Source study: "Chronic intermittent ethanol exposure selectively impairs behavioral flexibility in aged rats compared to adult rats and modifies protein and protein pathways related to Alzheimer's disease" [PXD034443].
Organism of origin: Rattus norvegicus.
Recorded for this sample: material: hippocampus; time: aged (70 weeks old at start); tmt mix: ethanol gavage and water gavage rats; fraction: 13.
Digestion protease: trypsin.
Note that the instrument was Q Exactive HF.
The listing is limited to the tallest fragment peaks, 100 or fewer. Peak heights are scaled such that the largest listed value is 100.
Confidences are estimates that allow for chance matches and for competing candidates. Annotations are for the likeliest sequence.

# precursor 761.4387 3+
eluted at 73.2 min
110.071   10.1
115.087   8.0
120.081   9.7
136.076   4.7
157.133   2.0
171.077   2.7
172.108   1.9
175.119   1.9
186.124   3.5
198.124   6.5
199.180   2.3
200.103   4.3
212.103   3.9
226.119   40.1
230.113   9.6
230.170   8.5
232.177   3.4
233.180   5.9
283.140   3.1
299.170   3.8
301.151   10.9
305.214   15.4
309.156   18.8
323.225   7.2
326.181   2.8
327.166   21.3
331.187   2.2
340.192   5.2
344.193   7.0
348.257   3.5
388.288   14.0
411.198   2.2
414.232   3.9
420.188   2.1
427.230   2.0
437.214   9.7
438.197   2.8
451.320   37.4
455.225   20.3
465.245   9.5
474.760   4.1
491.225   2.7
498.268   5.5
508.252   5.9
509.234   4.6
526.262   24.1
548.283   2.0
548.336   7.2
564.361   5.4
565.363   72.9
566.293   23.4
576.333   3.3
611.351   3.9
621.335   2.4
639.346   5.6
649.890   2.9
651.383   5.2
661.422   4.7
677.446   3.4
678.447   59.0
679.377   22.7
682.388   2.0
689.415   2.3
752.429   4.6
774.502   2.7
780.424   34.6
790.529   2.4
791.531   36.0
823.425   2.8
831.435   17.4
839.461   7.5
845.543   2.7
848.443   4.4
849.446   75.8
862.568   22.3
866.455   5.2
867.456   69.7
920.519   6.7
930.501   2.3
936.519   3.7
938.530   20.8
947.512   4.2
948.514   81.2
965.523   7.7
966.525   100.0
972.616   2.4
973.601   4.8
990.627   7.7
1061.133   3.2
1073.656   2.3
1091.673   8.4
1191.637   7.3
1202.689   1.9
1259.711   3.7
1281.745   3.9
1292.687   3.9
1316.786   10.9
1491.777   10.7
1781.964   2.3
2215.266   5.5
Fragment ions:
| m/z | ion |
|---|---|
| 451.320 | y1 +K(+304.21) |
| 565.363 | y2 +N |
| 678.447 | y3 +L |
| 791.531 | y4 +L |
| 862.568 | y5 +A |
| 990.627 | y6 +Q |
| 1091.673 | y7 +T |
| 1316.786 | y9 +PQ |
| 465.245 | b1 +(+304.21)-C(+57.02) |
| 566.293 | b2 +T |
| 679.377 | b3 +L |
| 780.424 | b4 +T |
| 867.456 | b5 +S |
| 966.525 | b6 +V |
| 1191.637 | b8 +PQ |
| 1292.687 | b9 +T |
| 1491.777 | b11 +QA |
| 548.336 | y2-NH3 |
| 661.422 | y3-NH3 |
| 774.502 | y4-NH3 |
| 845.543 | y5-NH3 |
| 973.601 | y6-NH3 |
| 1073.656 | y7-H2O |
| 649.890 | y9-H2O(2+) |
| 548.283 | b2-H2O |
| 849.446 | b5-H2O |
| 948.514 | b6-H2O |
| 651.383 | a3 |
| 752.429 | a4 |
| 839.461 | a5 |
| 938.530 | a6 |
| 172.108 | int QA-CO |
| 198.124 | int PQ-CO |
| 200.103 | int QA |
| 212.103 | int QT-H2O |
| 226.119 | int PQ |
| 230.113 | int QT |
| 283.140 | int TQA-H2O |
| 301.151 | int TQA |
| 309.156 | int PQT-H2O |
| 327.166 | int PQT |
| 414.232 | int TQAL |
| 455.225 | int PQTQ |
| 526.262 | int PQTQA |
| 639.346 | int PQTQAL |
| 305.214 | intact tag |
First choice: (+304.21)-C(+57.02)TLTSVPQTQALLNK(+304.21) (confidence 99%)
Mods: a TMTpro tag on the N-terminus, carbamidomethylation on C1 and a TMTpro tag on K15 | Molecular formula: C87[13C]14H174N22[15N]4O30S | Matched intensity: 79% | Bond coverage: 13 of 14 | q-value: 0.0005 | Protein match: SEC24 homolog A, COPII coat complex component (Sec24a, D3ZZA8) | Position in protein: 384-398 | Organism: Rattus norvegicus | Neutral mass: 2281.294 Da